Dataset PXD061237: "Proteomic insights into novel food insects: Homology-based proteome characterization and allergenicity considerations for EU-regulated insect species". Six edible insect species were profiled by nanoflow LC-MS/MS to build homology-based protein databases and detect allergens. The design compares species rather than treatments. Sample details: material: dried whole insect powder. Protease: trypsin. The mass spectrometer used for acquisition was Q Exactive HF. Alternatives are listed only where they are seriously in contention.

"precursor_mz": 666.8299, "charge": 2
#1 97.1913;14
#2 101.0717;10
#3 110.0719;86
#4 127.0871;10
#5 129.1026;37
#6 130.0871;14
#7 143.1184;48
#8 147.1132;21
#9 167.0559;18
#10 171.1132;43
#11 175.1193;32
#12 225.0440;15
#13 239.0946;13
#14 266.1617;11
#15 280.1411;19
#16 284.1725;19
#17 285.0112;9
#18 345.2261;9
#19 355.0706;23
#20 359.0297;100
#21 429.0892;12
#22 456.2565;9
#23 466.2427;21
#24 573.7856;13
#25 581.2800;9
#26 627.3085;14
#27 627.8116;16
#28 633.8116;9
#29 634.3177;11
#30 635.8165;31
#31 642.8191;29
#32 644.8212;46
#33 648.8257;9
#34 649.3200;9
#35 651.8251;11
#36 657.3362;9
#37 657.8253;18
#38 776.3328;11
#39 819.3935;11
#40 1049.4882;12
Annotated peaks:
  147.1132 y1 +K
  284.1725 y2 +H
  776.3328 y7
  171.1132 b2 +AV
  1049.4882 b11
  129.1026 y1-H2O
  130.0871 y1-NH3
  266.1617 y2-H2O
  143.1184 a2
  657.8253 precursor-H2O^2
  110.0719 H immonium
Possible peptides:
1. AVLSSVGPNEAHK + an aluminium ion in place of three protons (+23.958 Da) (site open), 40%
Observed mass: 1331.645 Da